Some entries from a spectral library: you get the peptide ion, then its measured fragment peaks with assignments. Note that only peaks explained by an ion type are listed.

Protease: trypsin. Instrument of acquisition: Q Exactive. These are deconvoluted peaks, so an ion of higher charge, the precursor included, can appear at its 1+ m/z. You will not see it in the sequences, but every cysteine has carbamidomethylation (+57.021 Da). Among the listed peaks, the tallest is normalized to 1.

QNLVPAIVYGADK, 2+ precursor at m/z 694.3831
1032.570 (0.103) (y_10+) | 933.501 (1.000) (y_9+) | 817.489 (0.023) (b_8-H2O+) | 765.412 (0.099) (y_7+) | 718.417 (0.023) (b_7-H2O+) |
652.328 (0.192) (y_6+) | 553.260 (0.349) (y_5+) | 544.308 (0.030) (internal-PAIVY) | 438.234 (0.026) (b_4-NH3+) | 437.250 (0.175) (b_4-H2O+) |
407.154 (0.041) (internal-YGAD) | 390.197 (0.234) (y_4+) | 381.248 (0.193) (internal-LVPA) | 356.192 (0.500) (b_3+) | 339.165 (0.409) (b_3-NH3+) |
338.181 (0.265) (b_3-H2O+) | 333.175 (0.031) (y_3+) | 328.197 (0.050) (a_3+) | 327.202 (0.019) (internal-NLV) | 282.180 (0.256) (internal-PAI) |
262.139 (0.104) (y_2+) | 243.108 (0.528) (b_2+) | 228.134 (0.047) (internal-NL) | 226.082 (0.178) (b_2-NH3+) | 225.097 (0.271) (b_2-H2O+) |
221.091 (0.029) (internal-YG) | 197.128 (0.024) (internal-VP) | 169.097 (0.281) (internal-PA) | 147.112 (0.089) (y_1+) | 141.102 (0.086) (internal-PA-CO) |
136.075 (0.095) (imm(Y)) | 130.086 (0.050) (y_1-NH3+) | 129.102 (0.120) (y_1-H2O+) | 101.071 (0.075) (a_1+)
How sure: 99%

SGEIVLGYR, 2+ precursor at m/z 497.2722
849.473 (0.046) (y_7+) | 720.438 (0.438) (y_6+) | 607.354 (1.000) (y_5+) | 508.285 (0.836) (y_4+) | 491.261 (0.096) (y_4-NH3+) |
395.202 (0.507) (y_3+) | 387.188 (0.126) (b_4+) | 378.176 (0.104) (y_3-NH3+) | 369.176 (0.047) (b_4-H2O+) | 359.191 (0.074) (a_4+) |
321.155 (0.057) (y_2-NH3+) | 300.155 (0.048) (internal-GEI) | 274.102 (0.838) (b_3+) | 270.179 (0.024) (internal-VLG) | 256.093 (0.053) (b_3-H2O+) |
246.109 (0.087) (a_3+) | 243.134 (0.081) (internal-EI) | 221.091 (0.021) (internal-GY) | 215.139 (0.123) (internal-EI-CO) | 213.159 (0.079) (internal-IV) |
193.096 (0.051) (internal-GY-CO) | 187.071 (0.107) (internal-GE) | 185.164 (0.158) (internal-IV-CO) | 175.118 (0.278) (y_1+) | 158.093 (0.093) (y_1-NH3+) |
145.060 (0.594) (b_2+) | 136.075 (0.152) (imm(Y)) | 117.066 (0.188) (a_2+) | 102.055 (0.377) (imm(E))
How sure: 99%

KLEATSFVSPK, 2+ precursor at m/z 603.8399
1078.577 (0.180) (y_10+) | 965.489 (0.340) (y_9+) | 963.509 (0.020) (b_9+) | 947.481 (0.054) (y_9-H2O+) | 945.495 (0.020) (b_9-H2O+) |
876.467 (0.023) (b_8+) | 836.450 (0.094) (y_8+) | 818.440 (0.017) (y_8-H2O+) | 777.406 (0.025) (b_7+) | 765.411 (0.067) (y_7+) |
664.366 (0.060) (y_6+) | 630.340 (0.021) (b_6+) | 595.324 (0.026) (parent-NH3++) | 594.833 (0.027) (parent-H2O++) | 577.329 (0.014) (y_5+) |
430.261 (0.027) (y_4+) | 371.229 (0.028) (b_3+) | 354.202 (0.014) (b_3-NH3+) | 353.217 (0.040) (b_3-H2O+) | 334.176 (0.031) (internal-SFV) |
331.197 (0.290) (y_3+) | 314.170 (0.019) (y_3-NH3+) | 313.186 (0.016) (y_3-H2O+) | 244.165 (0.468) (y_2+) | 243.133 (0.022) (internal-LE) |
242.186 (0.065) (b_2+) | 235.107 (0.020) (internal-SF) | 226.154 (0.093) (y_2-H2O+) | 225.160 (0.043) (b_2-NH3+) | 224.176 (0.064) (b_2-H2O+) |
215.138 (0.023) (internal-LE-CO) | 214.191 (0.019) (a_2+) | 185.091 (0.042) (internal-SP) | 157.097 (0.025) (internal-SP-CO) | 147.112 (0.169) (y_1+) |
130.086 (0.071) (y_1-NH3+) | 129.102 (1.000) (y_1-H2O+) | 120.081 (0.082) (imm(F)) | 101.107 (0.076) (a_1+)
How sure: 99%